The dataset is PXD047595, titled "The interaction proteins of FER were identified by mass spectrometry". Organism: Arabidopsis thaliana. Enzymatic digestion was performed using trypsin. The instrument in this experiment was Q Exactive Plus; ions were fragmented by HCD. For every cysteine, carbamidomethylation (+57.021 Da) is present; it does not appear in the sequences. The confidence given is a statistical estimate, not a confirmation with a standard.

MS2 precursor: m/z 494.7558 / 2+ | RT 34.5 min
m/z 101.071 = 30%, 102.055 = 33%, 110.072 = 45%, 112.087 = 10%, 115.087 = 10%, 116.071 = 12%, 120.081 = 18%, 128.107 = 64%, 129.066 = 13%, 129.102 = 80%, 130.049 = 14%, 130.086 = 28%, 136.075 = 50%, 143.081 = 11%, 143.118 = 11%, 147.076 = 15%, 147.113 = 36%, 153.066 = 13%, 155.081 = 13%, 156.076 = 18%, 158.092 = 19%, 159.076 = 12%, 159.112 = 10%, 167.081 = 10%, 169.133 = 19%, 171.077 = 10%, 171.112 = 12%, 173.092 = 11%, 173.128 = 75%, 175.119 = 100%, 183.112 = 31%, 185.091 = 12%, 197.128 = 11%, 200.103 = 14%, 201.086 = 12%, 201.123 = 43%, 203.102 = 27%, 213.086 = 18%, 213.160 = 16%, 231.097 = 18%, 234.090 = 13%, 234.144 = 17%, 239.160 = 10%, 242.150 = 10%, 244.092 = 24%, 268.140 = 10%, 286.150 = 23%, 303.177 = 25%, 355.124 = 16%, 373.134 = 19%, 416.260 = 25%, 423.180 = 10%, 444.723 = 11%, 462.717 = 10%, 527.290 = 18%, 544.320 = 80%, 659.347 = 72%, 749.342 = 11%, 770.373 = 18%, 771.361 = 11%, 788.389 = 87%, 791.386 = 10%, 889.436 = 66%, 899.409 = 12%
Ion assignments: 175.119 -> y_1; 788.389 -> y_6; 544.320 -> y_4; 173.128 -> a_2; 659.347 -> y_5; 889.436 -> y_7; 201.123 -> b_2; 102.055 -> imm(E); 183.112 -> b_2-H2O; 101.071 -> imm(Q); 203.102 -> int. TE-CO; 416.260 -> y_3; 303.177 -> y_2; 244.092 -> int. DQ; 286.150 -> y_2-NH3; 158.092 -> y_1-NH3; 373.134 -> int. EDQ; 231.097 -> int. TE; 213.086 -> int. TE-H2O; 527.290 -> y_4-NH3; 770.373 -> y_6-H2O; 355.124 -> int. EDQ-H2O; 771.361 -> y_6-NH3; 242.150 -> int. QI; 112.087 -> imm(R-NH3)
Best candidate: VTEDQIQR, 99%
Modifications: none | Chemical formula: C40H69N13O16 | Calculated mass: 987.4985 Da | Peptide ends: one end was not made by the enzyme | Residues whose order the peaks leave open: none